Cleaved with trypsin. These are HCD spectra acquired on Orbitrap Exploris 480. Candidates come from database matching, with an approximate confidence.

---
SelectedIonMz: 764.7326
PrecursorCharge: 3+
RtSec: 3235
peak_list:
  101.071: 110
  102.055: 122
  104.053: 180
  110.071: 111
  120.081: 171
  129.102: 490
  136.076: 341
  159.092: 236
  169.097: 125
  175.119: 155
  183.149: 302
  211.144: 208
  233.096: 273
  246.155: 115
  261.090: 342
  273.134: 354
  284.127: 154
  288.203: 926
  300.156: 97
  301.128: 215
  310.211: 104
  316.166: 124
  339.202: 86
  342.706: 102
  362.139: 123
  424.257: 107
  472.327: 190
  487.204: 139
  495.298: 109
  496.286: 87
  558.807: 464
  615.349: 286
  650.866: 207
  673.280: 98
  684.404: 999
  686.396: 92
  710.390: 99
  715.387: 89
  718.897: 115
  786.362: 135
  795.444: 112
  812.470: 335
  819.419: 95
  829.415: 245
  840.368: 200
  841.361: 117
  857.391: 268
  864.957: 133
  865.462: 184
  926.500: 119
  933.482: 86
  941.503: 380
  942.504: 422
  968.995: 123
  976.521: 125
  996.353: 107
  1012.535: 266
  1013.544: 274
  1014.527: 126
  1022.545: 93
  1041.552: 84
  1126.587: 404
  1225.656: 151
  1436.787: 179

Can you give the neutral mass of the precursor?
Neutral mass = 3 × (m/z − 1.00728) = 2291.176 Da.

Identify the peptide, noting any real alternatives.
NWWDALAPIVNAEQPDLIAR (0.99)

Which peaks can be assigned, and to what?
immonium Q = 101.071, immonium E = 102.055, immonium W = 159.092, y1+ = 175.119, y2+ = 246.155, a2+ = 273.134, int(DAL) = 300.156, b2+ = 301.128, int(PIV) = 310.211, y6++ = 342.706, int(PIVN) = 424.257, y4+ = 472.327, b3+ = 487.204, b5+ = 673.280, y6+ = 684.404, b6+ = 786.362, y7-NH3+ = 795.444, y7+ = 812.470, b7-NH3+ = 840.368, b7+ = 857.391, y8+ = 941.503, y8+ 13C = 942.504, y9+ = 1012.535, y9+ 13C = 1013.544, y10+ = 1126.587, y11+ = 1225.656

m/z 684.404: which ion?
It is y6+ at m/z 684.404: the last 6 residues (PDLIAR), charge 1+.

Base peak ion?
You are looking at y6+ at m/z 684.404, which corresponds to the last 6 residues (PDLIAR), charge 1+.

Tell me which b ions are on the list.
b2, b3, b5, b6 and b7.

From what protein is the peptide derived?
Prepilin-type N-terminal cleavage/methylation domain-containing protein (Amuc_0563, B2UPC3), residues 87 to 106.